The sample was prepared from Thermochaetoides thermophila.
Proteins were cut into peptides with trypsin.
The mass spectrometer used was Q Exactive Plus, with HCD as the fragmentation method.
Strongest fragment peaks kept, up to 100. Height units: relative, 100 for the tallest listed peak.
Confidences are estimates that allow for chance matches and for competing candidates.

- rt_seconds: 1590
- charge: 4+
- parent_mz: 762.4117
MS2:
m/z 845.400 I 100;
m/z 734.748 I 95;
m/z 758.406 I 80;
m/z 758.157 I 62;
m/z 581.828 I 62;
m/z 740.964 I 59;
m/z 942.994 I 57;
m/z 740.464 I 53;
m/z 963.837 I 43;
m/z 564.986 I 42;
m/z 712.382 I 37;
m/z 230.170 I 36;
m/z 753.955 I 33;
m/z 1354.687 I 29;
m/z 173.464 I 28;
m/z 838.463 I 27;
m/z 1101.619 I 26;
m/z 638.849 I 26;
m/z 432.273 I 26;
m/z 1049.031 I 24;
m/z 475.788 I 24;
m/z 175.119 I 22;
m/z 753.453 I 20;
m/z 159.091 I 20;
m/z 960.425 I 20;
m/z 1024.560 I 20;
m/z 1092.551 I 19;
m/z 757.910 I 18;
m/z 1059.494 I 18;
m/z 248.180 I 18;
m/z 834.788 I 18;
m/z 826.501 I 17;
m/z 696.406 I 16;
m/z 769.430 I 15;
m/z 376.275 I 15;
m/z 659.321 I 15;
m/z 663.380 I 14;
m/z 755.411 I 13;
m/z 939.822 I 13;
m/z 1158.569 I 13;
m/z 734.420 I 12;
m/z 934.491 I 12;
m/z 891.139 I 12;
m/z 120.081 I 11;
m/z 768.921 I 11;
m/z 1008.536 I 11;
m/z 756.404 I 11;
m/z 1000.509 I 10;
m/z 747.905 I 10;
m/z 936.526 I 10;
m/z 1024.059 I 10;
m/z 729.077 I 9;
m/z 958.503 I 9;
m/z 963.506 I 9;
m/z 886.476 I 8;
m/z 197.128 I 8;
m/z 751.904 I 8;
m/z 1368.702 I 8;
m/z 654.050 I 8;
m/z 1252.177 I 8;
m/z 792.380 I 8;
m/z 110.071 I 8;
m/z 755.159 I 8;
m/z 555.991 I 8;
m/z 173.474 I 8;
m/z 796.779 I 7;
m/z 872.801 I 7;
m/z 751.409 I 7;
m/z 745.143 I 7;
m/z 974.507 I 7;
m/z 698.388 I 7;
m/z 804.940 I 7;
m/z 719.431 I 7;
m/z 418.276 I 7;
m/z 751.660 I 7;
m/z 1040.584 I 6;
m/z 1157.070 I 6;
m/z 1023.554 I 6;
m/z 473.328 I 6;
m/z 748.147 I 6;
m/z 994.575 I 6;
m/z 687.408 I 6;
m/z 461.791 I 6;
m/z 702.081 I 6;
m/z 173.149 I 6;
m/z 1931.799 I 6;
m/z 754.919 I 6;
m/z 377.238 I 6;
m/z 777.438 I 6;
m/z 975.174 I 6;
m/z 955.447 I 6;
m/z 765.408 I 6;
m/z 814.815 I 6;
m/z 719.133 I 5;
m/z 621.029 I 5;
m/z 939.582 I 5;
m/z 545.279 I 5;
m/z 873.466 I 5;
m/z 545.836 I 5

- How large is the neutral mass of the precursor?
  3045.618 Da, where the mass equals 4 times (m/z − 1.00728).

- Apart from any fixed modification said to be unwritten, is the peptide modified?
  Yes - a TMT 6/10/11-plex tag on the N-terminus and a TMT 6/10/11-plex tag on K2.

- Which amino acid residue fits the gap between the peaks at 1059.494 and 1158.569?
  gap=99.075; residue=valine (V); residue mass=99.068

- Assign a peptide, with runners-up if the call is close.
  #1 [TMT6plex]-FK[TMT6plex]ESPDNFIRPVVVDWNNGQAR | 99%

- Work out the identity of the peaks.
  175.119: y_1, 545.279: y_5, 659.321: y_6, 845.400: y_7, 960.425: y_8, 1059.494: y_9, 1158.569: y_10, 1354.687: y_12, 942.994: y_16++, 1000.509: y_17++, 1049.031: y_18++, 1092.551: y_19++, 1157.070: y_20++, 377.238: b_1, 432.273: b_3++, 475.788: b_4++, 581.828: b_6++, 638.849: b_7++, 712.382: b_8++, 768.921: b_9++, 564.986: b_10+++, 994.575: b_13++, 663.380: b_13+++, 696.406: b_14+++, 1101.619: b_15++, 734.748: b_15+++, 796.779: b_16+++, 834.788: b_17+++, 872.801: b_18+++, 934.491: b_20+++, 838.463: b_10-NH3++, 936.526: b_12-NH3++, 757.910: parent-H2O++++, 758.157: parent-NH3++++, 197.128: internal-PV, 120.081: imm. F, 159.091: imm. W, 230.170: intact tag, 758.406: parent-NH3++++ M+1, 769.430: b_9++ M+1

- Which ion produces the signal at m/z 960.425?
  At m/z 960.425: y_8, corresponding to the last 8 residues (DWNNGQAR), charge 1+.

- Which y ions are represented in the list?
  y1, y5, y6, y7, y8, y9, y10, y12, y16, y17, y18, y19 and y20.

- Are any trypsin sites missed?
  1, C-terminal to K2.

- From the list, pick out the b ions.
  b1, b3, b4, b6, b7, b8, b9, b10, b13, b14, b15, b16, b17, b18 and b20.